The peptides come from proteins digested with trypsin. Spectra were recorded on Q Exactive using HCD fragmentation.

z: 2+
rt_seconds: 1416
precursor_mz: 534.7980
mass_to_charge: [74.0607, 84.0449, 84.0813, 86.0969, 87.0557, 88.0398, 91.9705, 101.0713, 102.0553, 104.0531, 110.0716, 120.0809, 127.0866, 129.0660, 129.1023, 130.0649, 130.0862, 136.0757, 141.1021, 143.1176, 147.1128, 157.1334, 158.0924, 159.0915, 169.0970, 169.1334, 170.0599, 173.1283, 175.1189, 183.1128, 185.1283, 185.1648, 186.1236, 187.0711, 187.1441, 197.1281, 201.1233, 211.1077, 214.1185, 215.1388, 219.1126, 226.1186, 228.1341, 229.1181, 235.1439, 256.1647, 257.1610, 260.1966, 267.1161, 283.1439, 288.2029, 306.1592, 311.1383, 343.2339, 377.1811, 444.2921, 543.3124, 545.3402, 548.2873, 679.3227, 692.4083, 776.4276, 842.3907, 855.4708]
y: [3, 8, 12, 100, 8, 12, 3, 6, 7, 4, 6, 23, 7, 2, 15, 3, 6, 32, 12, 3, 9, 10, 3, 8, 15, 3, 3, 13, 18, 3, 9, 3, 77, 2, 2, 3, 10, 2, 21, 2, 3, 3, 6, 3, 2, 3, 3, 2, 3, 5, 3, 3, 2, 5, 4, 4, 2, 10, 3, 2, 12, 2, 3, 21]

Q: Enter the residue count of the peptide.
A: 9 residues.

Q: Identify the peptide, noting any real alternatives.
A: NVYFTGIVR
Assignment confidence: 99%

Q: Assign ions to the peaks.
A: 175.1189 -> y1+, 444.2921 -> y4+, 545.3402 -> y5+, 692.4083 -> y6+, 855.4708 -> y7+, 214.1185 -> b2+, 377.1811 -> b3+, 158.0924 -> y1-NH3+, 257.1610 -> y2-NH3+, 87.0557 -> a1+, 186.1236 -> a2+, 283.1439 -> internal YF-CO, 311.1383 -> internal YF, 74.0607 -> immonium T, 86.0969 -> immonium L/I, 120.0809 -> immonium F, 136.0757 -> immonium Y

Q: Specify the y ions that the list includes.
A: y1, y4, y5, y6 and y7.

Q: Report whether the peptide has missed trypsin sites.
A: Zero missed sites.

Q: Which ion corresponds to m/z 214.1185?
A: For m/z 214.1185, the assignment is b2+: the first 2 residues (NV), charge 1+.